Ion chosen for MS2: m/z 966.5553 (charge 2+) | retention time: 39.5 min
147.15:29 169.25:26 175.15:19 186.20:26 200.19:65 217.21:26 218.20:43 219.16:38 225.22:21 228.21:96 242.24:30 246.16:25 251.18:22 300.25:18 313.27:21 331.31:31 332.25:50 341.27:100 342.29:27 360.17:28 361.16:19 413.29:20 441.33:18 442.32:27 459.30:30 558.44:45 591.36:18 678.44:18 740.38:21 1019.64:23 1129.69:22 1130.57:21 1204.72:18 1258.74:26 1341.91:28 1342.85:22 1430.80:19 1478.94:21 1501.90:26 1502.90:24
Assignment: NLLLHSAGGGVGQAVVQLAK (prob. 0.99)
Modifications: none
Calculated mass: 1931.0952 Da
Error: +0.4 ppm
Matched intensity: 56%
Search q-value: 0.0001
From protein: Synaptic vesicle membrane protein VAT-1 homolog-like isoform X1 (409207, A0A7M7H0J4)
Location: 206-225
Taxon: Apis mellifera
Neutral mass: 1931.096 Da
Fragment assignments: 147.15 = y1+; 200.19 = a2+; 218.20 = y2+; 228.21 = b2+; 313.27 = a3+ or y3-H2O+; 331.31 = y3+; 341.27 = b3+; 441.33 = y4-H2O+; 442.32 = y4-NH3+; 459.30 = y4+; 558.44 = y5+; 591.36 = b5+; 678.44 = b6+; 1019.64 = b11+; 1204.72 = b13+; 1258.74 = b14-NH3+; 1341.91 = y15+; 1342.85 = y15+ iso1; 1478.94 = y16+

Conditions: The biological source of the sample is Apis mellifera. Conditions of this sample: material: hemocytes; extract: cell-surface tryptic shaving peptides. Cleaved with trypsin. The instrument was Orbitrap Exploris 240, and the fragmentation method was HCD. Fragment m/z values are accurate only to about 0.5.